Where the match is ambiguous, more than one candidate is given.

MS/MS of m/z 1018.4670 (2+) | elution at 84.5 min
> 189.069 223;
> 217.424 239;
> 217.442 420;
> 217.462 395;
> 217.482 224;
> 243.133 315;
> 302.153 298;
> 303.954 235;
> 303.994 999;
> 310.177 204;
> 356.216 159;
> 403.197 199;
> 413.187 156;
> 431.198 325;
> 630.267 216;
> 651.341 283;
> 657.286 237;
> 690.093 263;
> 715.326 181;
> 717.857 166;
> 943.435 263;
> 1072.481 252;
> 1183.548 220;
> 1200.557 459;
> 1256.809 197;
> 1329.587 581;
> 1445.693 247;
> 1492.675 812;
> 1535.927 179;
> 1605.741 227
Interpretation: GMLELYEQEEYNNLYK
Estimated confidence: 0.99
Modified residues: none
Elemental formula: C91H134N20O31S
Calculated monoisotopic mass: 2034.9245 Da
Error: -2.5 ppm
Bond coverage: 10 of 15
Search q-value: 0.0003
Marked peaks:
> 189.069 223 b2+;
> 217.424 239 unknown;
> 217.442 420 unknown;
> 217.462 395 unknown;
> 217.482 224 unknown;
> 243.133 315 internal LE;
> 302.153 298 b3+;
> 303.954 235 unknown;
> 303.994 999 unknown;
> 310.177 204 y2+;
> 356.216 159 internal LEL;
> 403.197 199 a4+;
> 413.187 156 b4-H2O+;
> 431.198 325 b4+;
> 630.267 216 unknown;
> 651.341 283 y5+;
> 657.286 237 unknown;
> 690.093 263 unknown;
> 715.326 181 unknown;
> 717.857 166 unknown;
> 943.435 263 y7+;
> 1072.481 252 y8+;
> 1183.548 220 y9-NH3+;
> 1200.557 459 y9+;
> 1256.809 197 unknown;
> 1329.587 581 y10+;
> 1445.693 247 unknown;
> 1492.675 812 y11+;
> 1535.927 179 unknown;
> 1605.741 227 y12+

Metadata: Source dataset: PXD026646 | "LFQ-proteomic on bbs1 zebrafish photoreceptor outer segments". The sample was sourced from Danio rerio. Conditions of this sample: material: photoreceptor outer segments (retina); genotype: wild type sibling; time: adult, 5 months; extract: sucrose gradient enriched outer segments. The proteins were cleaved with trypsin. MS instrument: Q Exactive HF | fragmentation: HCD.